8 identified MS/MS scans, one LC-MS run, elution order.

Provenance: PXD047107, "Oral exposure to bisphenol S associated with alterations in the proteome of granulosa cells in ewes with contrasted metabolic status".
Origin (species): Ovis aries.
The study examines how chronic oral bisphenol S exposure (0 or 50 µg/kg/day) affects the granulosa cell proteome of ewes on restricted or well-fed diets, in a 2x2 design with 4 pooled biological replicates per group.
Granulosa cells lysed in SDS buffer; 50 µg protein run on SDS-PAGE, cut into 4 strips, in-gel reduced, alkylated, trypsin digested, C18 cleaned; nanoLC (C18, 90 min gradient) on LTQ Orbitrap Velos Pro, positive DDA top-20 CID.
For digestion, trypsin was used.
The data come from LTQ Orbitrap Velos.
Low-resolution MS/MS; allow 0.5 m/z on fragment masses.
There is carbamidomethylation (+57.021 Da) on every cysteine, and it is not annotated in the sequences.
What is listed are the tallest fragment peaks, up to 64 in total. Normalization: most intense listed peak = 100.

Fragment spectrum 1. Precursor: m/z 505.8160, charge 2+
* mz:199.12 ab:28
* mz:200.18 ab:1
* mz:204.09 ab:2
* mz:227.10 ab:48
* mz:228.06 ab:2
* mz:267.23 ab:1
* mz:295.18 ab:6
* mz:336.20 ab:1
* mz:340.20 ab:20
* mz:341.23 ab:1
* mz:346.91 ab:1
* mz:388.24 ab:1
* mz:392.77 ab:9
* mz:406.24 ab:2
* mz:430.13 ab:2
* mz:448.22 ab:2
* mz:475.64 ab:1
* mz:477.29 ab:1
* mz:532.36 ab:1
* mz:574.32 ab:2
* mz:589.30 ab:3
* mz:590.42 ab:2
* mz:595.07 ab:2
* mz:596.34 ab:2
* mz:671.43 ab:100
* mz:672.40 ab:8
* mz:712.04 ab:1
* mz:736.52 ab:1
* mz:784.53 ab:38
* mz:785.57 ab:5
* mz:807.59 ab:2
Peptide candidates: {"LIIGPLQEK": "90%"}
Calculated mass: 1009.6172 Da
Mass error: +0.3 ppm
Explained intensity: 88%
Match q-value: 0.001
Measured neutral mass: 1009.617 Da
Order taken from the database: G4-K9
Interpreted peaks:
mz,ion
671.43,y6+
784.53,y7+
392.77,y7++
227.10,b2+
340.20,b3+
589.30,b6-H2O+
199.12,a2+
672.40,y6+ isotope
785.57,y7+ isotope

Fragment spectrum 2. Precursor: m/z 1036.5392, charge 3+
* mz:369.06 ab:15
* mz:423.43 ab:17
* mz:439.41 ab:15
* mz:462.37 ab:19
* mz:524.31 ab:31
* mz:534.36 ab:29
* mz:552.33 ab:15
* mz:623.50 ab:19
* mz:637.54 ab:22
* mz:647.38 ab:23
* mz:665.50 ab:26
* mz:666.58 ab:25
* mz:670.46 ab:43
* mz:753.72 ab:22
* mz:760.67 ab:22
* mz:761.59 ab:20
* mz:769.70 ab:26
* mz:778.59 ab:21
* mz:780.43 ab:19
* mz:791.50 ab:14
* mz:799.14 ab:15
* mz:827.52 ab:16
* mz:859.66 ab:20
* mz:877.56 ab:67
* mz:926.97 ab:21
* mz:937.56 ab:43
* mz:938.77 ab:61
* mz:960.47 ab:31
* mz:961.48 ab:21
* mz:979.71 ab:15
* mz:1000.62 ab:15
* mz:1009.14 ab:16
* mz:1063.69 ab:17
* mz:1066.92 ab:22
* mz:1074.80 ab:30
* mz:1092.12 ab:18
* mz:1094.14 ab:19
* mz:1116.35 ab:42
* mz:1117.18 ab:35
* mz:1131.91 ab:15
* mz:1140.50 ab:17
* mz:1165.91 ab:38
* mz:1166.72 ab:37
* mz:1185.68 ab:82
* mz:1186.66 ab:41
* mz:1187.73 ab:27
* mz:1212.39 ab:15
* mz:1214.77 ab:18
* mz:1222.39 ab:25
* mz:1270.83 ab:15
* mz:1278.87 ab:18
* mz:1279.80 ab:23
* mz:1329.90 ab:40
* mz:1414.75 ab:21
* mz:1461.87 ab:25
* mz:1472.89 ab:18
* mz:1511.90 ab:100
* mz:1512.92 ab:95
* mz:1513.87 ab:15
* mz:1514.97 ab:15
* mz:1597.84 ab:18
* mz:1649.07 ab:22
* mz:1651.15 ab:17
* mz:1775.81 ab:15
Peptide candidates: {"LLSHTLLVTLACHHPNDFTPAVHASLDK": "90%"}
Calculated mass: 3106.6022 Da
Mass error: -2.1 ppm
Explained intensity: 48%
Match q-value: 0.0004
Measured neutral mass: 3106.596 Da
Order taken from the database: L1-T5, T9-L10, A11-H14, N16-D17, F18-T19, P20-V22, H23-A24, S25-K28
Interpreted peaks:
mz,ion
462.37,y4+
670.46,y6+
937.56,y9+
1185.68,y11+
1414.75,y13+
1511.90,y14+
1009.14,y18++
1116.35,y20++
1165.91,y21++
1222.39,y22++
1278.87,y23++
552.33,b5+
665.50,b6+
778.59,b7+
877.56,b8+
439.41,b8++
799.14,b14++
534.36,b5-H2O+
647.38,b6-H2O+
859.66,b8-H2O+
637.54,a6+
1186.66,y11+ isotope
1512.92,y14+ isotope

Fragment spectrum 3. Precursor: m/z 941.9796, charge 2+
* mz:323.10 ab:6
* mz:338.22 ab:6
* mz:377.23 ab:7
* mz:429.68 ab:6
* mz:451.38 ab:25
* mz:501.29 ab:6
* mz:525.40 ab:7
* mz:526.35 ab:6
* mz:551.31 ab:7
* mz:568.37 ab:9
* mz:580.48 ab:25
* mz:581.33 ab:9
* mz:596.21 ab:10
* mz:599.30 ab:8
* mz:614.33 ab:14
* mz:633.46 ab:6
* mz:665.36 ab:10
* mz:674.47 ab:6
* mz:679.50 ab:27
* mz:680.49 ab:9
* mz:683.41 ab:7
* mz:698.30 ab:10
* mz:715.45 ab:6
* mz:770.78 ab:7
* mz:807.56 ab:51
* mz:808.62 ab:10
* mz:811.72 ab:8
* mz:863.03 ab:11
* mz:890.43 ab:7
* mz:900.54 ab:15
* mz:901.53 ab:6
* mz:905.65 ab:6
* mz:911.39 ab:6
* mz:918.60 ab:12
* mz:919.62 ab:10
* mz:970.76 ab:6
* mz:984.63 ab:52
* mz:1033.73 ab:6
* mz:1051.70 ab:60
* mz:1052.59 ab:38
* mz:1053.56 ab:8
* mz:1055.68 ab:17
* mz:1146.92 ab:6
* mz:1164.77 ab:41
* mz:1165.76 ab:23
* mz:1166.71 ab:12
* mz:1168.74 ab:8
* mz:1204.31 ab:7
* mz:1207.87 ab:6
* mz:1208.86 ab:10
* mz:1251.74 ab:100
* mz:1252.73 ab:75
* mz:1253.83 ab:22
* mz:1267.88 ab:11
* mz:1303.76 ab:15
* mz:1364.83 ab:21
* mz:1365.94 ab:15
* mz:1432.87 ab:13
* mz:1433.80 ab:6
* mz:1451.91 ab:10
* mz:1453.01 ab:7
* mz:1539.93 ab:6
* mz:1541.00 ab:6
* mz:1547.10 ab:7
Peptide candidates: {"ASWSSLSIDEKVELYR": "99%"}
Calculated mass: 1881.9472 Da
Mass error: -1.4 ppm
Explained intensity: 63%
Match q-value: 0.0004
Measured neutral mass: 1881.945 Da
Order taken from the database: A1-S2, W3-S4, D9-E10, Y15-R16
Interpreted peaks:
mz,ion
338.22,y2+
451.38,y3+
580.48,y4+
679.50,y5+
807.56,y6+
1051.70,y8+
1164.77,y9+
1251.74,y10+
1364.83,y11+
1451.91,y12+
863.03,y14++
1303.76,b12+
1432.87,b13+
918.60,y7-H2O+
1033.73,y8-H2O+
501.29,b5-H2O+
614.33,b6-H2O+
581.33,y4+ isotope
680.49,y5+ isotope
808.62,y6+ isotope
1052.59,y8+ isotope
1165.76,y9+ isotope
1252.73,y10+ isotope
1365.94,y11+ isotope
1453.01,y12+ isotope

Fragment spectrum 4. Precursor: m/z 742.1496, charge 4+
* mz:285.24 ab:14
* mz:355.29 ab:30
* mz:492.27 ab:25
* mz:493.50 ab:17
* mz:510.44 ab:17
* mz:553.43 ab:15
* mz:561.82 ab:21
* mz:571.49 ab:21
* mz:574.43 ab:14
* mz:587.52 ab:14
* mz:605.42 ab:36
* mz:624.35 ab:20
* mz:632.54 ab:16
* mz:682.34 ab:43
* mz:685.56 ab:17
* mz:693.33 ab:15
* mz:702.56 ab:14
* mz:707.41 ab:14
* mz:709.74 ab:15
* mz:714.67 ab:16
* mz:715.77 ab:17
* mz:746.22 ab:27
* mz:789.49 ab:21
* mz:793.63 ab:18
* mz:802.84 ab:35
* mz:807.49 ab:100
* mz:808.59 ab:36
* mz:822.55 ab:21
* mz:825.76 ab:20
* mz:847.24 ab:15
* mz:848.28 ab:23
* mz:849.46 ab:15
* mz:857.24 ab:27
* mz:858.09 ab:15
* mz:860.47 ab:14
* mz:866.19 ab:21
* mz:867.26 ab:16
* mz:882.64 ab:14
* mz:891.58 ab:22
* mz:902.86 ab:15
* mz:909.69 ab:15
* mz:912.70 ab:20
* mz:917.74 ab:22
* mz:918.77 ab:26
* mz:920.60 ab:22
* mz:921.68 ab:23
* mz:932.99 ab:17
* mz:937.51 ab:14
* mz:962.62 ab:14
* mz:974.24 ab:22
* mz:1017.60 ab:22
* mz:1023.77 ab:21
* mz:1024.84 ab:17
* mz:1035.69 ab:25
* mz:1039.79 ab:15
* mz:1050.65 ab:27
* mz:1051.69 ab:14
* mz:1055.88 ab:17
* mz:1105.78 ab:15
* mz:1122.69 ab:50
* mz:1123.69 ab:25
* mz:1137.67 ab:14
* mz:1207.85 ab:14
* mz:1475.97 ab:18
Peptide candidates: {"VAAALTKAVGHLDDLPGTLSDLSDLHAHK": "99%"}
Calculated mass: 2964.5669 Da
Mass error: +0.8 ppm
Explained intensity: 51%
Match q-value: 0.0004
Measured neutral mass: 2964.569 Da
Order taken from the database: V1-G10, P16-T18, S23-D24, A27-K29
Interpreted peaks:
mz,ion
355.29,y3+
492.27,y4+
605.42,y5+
807.49,y7+
920.60,y8+
1035.69,y9+
1122.69,y10+
561.82,y10++
746.22,y14++
802.84,y15++
917.74,y17++
974.24,y18++
882.64,b10+
510.44,b11++
624.35,b13++
682.34,b14++
1475.97,b15+
866.19,b18++
1023.77,b21++
789.49,y7-H2O+
1017.60,y9-H2O+
793.63,y15-H2O++
857.24,b18-H2O++
285.24,a4+
808.59,y7+ isotope

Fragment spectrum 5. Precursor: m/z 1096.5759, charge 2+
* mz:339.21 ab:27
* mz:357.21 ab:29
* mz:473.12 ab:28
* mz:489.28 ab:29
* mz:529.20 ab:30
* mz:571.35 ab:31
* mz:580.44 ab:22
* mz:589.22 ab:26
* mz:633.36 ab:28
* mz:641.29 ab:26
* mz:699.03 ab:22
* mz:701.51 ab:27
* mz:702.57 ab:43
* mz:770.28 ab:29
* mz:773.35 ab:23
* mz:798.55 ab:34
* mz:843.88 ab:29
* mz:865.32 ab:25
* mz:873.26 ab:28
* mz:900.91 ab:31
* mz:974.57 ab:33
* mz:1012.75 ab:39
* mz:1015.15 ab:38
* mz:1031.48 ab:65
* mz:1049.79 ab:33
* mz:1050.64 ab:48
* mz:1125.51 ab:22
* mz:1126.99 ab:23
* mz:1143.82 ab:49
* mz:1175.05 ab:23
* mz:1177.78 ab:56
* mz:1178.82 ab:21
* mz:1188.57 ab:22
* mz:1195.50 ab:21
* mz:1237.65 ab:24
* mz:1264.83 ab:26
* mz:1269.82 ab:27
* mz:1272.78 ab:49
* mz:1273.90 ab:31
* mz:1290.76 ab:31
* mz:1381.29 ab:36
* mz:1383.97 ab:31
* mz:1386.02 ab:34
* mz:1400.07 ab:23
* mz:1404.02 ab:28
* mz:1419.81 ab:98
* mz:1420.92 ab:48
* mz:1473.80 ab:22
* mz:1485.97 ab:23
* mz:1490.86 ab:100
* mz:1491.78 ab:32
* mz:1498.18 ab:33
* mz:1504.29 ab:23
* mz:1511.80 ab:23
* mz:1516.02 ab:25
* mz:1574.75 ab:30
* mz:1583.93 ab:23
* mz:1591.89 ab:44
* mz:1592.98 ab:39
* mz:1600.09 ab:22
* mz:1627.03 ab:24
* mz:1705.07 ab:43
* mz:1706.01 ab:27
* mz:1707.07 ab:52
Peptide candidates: {"VSEFSGANKEKLEATINELI": "99%"}
Calculated mass: 2191.1372 Da
Mass error: +0.0 ppm
Explained intensity: 37%
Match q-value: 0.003
Measured neutral mass: 2191.137 Da
Order taken from the database: V1-K9, N17-E18
Interpreted peaks:
mz,ion
702.57,y6+
1143.82,y10+
1272.78,y11+
1177.78,b11+
1290.76,b12+
1419.81,b13+
1490.86,b14+
1591.89,b15+
1705.07,b16+
974.57,b18++
1473.80,b14-NH3+
589.22,b6-H2O+ or b11++
1178.82,b11+ isotope
1273.90,y11+ isotope
1420.92,b13+ isotope
1491.78,b14+ isotope
1592.98,b15+ isotope
1706.01,b16+ isotope

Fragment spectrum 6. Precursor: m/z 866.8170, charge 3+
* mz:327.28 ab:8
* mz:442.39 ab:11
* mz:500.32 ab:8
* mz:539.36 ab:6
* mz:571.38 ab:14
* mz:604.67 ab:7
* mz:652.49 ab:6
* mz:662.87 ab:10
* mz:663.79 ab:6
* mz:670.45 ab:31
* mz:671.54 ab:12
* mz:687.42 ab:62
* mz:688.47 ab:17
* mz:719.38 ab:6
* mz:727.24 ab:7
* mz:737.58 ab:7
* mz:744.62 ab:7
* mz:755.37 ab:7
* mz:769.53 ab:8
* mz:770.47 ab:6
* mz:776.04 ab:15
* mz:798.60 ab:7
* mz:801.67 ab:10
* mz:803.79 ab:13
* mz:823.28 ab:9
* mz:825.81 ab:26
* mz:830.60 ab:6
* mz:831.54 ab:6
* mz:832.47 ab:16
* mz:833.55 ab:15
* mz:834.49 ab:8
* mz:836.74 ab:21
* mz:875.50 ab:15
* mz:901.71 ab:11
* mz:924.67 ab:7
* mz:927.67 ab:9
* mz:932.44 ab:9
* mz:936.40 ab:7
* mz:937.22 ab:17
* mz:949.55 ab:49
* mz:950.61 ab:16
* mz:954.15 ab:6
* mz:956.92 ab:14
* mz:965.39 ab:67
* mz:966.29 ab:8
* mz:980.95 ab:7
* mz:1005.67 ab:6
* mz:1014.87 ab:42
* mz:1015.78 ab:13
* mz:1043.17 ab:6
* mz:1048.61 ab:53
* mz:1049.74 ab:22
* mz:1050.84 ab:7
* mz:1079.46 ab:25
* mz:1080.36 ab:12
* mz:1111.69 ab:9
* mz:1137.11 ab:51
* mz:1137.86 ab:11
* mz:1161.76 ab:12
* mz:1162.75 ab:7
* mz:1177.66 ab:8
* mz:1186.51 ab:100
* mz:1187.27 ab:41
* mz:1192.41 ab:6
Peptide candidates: {"VKVDEVGAEALGRLLVVYPWTQR": "99%"}
Calculated mass: 2597.4330 Da
Mass error: -1.5 ppm
Explained intensity: 70%
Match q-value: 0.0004
Measured neutral mass: 2597.429 Da
Order taken from the database: V1-K2, G7-A8, A10-L11, G12-R13, P19-R23
Interpreted peaks:
mz,ion
687.42,y5+
949.55,y7+
1048.61,y8+
1161.76,y9+
744.62,y12++
836.74,y14++
965.39,y17++
1014.87,y18++
1079.46,y19++
1137.11,y20++
1186.51,y21++
327.28,b3+
442.39,b4+
571.38,b5+
670.45,b6+
798.60,b8+
1111.69,b11+
662.87,b13++
719.38,b14++
776.04,b15++
825.81,b16++
875.50,b17++
832.47,y6-H2O+
932.44,y7-NH3+
652.49,b6-H2O+
927.67,b9+ or y16-H2O++
671.54,b6+ isotope
688.47,y5+ isotope
950.61,y7+ isotope
1049.74,y8+ isotope
1162.75,y9+ isotope

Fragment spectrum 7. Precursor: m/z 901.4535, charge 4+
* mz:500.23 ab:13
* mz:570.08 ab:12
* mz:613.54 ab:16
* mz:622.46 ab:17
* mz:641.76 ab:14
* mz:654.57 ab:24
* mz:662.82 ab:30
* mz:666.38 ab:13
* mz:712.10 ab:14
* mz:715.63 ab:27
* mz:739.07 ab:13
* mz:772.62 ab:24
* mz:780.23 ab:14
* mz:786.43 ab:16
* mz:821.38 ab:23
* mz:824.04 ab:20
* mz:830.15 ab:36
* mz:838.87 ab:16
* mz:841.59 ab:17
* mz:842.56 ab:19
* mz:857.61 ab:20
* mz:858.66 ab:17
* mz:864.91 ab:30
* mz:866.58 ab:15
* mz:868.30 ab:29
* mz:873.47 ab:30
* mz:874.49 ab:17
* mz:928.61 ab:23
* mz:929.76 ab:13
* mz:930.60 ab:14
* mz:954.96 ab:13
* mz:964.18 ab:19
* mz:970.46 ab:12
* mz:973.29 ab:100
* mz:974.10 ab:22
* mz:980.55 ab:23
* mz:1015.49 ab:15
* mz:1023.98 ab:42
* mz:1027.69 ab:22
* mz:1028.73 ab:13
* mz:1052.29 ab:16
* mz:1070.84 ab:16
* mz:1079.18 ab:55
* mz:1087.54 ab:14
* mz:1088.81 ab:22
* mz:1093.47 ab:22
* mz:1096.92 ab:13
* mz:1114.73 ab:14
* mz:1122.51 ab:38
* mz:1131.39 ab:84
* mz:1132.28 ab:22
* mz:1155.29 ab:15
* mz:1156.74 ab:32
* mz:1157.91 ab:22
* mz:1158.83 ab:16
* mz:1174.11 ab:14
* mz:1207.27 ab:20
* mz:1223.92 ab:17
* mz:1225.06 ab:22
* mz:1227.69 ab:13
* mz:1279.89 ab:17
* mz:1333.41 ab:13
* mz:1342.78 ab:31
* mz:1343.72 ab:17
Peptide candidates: {"SVEDLRNNVESVSQTSSSTFEYITQLKNIWK": "90%"}
Calculated mass: 3601.7900 Da
Mass error: -1.4 ppm
Explained intensity: 36%
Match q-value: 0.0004
Measured neutral mass: 3601.785 Da
Order taken from the database: S1-E3, D4-N8, S17-K31
Interpreted peaks:
mz,ion
973.29,y16++
1023.98,y17++
1131.39,y19++
1096.92,y28+++
928.61,b8+
1027.69,b9+
1156.74,b10+
622.46,b11++
1342.78,b12+
715.63,b13++
830.15,b15++
873.47,b16++
1028.73,b9+ isotope
1157.91,b10+ isotope
1343.72,b12+ isotope

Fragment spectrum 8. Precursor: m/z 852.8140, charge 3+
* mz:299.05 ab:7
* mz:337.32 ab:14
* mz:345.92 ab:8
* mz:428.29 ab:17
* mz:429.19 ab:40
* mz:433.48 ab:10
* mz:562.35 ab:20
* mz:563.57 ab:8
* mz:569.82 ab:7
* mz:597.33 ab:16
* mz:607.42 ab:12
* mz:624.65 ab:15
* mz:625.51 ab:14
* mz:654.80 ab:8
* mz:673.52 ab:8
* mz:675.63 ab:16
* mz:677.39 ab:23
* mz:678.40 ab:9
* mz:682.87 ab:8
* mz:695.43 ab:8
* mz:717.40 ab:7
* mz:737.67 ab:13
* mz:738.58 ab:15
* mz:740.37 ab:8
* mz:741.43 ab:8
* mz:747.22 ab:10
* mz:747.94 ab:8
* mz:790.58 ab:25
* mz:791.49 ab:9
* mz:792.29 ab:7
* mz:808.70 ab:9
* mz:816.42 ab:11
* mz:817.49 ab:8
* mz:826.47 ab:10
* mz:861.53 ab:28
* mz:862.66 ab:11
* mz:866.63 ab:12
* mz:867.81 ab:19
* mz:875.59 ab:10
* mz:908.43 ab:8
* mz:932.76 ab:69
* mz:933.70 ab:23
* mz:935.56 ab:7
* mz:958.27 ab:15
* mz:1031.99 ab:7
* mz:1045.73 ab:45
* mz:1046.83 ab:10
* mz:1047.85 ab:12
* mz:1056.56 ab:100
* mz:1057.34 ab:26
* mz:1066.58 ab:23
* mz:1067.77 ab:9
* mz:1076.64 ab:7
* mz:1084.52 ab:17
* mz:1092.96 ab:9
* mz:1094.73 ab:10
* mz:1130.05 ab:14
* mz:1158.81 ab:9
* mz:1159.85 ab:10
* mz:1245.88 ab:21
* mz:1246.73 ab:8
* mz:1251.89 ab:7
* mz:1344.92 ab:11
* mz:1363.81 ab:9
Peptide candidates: {"QGLM[+15.9949]PVLESLKVSILAAIDEASKK": "99%"}
Calculated mass: 2555.4244 Da
Mass error: -1.7 ppm
Explained intensity: 60%
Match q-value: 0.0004
Measured neutral mass: 2555.420 Da
Order taken from the database: Q1-L3, P5-V6, L7-L10, A21-K24
Interpreted peaks:
mz,ion
433.48,y4+
562.35,y5+
677.39,y6+
790.58,y7+
861.53,y8+
932.76,y9+
1045.73,y10+
1158.81,y11+
1245.88,y12+
1344.92,y13+
958.27,y18++
1056.56,y20++
1130.05,y21++
299.05,b3+
1084.52,b10+
428.29,b4-H2O+
429.19,b4-NH3+
866.63,b8-H2O+
1066.58,b10-H2O+
678.40,y6+ isotope
791.49,y7+ isotope
862.66,y8+ isotope
933.70,y9+ isotope
1046.83,y10+ isotope
1067.77,b10-H2O+ isotope
1246.73,y12+ isotope